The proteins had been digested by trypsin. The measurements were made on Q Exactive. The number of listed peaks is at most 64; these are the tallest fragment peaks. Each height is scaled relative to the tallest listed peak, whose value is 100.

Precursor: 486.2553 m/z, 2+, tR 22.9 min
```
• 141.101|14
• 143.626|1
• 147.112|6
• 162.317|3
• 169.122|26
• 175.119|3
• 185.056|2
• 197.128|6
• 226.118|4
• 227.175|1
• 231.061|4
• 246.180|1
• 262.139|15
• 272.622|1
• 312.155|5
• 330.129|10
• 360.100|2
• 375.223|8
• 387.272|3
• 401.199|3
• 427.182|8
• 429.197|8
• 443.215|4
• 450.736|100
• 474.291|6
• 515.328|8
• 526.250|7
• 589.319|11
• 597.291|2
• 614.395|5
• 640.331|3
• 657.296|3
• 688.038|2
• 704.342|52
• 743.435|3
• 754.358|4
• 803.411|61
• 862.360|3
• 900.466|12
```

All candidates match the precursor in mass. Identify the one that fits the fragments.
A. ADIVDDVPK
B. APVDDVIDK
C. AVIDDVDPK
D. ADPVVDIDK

It is B, APVDDVIDK. The number of matched b and y ions is 3 for A, 10 for B, 4 for C and 7 for D.

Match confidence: high, 99%
Annotation: a2 141.101, y1 147.112, int PV 197.128, int DD 231.061, y2 262.139, int PVD 312.155, int VDD 330.129, y3 375.223, int PVDD 427.182, int VDDV 429.197, int DDVI 443.215, y8(2+) 450.736, y4 474.291, int PVDDV 526.250, y5 589.319, b6 597.291, y6 704.342, y7 803.411, y8 900.466